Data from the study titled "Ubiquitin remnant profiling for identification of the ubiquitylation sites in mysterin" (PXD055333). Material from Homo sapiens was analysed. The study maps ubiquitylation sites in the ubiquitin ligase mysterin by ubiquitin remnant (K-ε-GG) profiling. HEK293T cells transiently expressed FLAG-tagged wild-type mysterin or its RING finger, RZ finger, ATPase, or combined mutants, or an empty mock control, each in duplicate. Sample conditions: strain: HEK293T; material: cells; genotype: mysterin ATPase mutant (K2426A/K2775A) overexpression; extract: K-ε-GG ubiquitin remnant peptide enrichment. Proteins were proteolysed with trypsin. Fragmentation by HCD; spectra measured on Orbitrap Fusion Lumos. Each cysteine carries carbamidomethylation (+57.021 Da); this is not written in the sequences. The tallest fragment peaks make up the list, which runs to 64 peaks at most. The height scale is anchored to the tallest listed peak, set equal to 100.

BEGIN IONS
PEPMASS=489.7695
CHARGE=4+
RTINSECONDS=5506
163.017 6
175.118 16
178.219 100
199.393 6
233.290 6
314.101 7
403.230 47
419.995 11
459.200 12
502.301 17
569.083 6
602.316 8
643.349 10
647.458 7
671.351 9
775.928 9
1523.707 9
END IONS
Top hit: GHYTIGK[GG]EIIDLVLDR 0.90
Modified residues: a diglycine remnant of ubiquitin on K7; Formula: C87H142N24O27; Calculated monoisotopic mass: 1955.0476 Da; Mass error: +0.6 ppm; Bonds covered: 5 of 15; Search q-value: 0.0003; Measured neutral mass: 1955.049 Da
Matched peaks: {"y1 +R": 175.118, "y3 +LD": 403.230, "y4 +V": 502.301, "b4": 459.200, "b11²⁺": 671.351}